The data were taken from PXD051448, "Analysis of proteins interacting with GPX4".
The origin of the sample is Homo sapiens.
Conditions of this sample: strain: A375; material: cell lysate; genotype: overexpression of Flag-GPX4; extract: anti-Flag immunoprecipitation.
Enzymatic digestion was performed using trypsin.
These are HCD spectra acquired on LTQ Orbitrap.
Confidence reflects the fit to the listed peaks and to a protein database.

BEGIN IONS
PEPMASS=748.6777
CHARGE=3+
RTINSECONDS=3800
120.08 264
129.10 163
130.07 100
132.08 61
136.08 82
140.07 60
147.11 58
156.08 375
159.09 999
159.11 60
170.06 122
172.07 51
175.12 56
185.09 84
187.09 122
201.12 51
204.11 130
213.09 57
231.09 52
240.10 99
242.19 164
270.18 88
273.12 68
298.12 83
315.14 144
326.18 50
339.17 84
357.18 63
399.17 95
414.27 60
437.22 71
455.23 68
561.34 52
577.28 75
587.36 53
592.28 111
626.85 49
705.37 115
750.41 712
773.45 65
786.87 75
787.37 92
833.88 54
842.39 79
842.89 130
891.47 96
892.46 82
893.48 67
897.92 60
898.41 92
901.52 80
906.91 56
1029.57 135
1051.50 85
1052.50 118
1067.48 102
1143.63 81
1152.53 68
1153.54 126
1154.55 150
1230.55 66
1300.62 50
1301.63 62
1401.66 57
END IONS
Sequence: ETWQQGNTFTC(+57.02)SVLHEGLH (99%)
Theoretical neutral mass: 2243.0066 Da
Neutral mass: 2243.011 Da
Termini: one end was not made by the enzyme
Order taken from the database: E1-T2, W3-F9, S12-V13, G17-L18
What each peak is: 159.09 imm W, 156.08 y1, 120.08 imm F, 705.37 y6, 592.28 y5, 891.47 y8, 399.17 b3-H2O, 1051.50 y9, 437.22 y4-H2O, 273.12 int. GNT, 455.23 y4, 1152.53 y10, 213.09 b2-H2O, 231.09 b2, 326.18 y3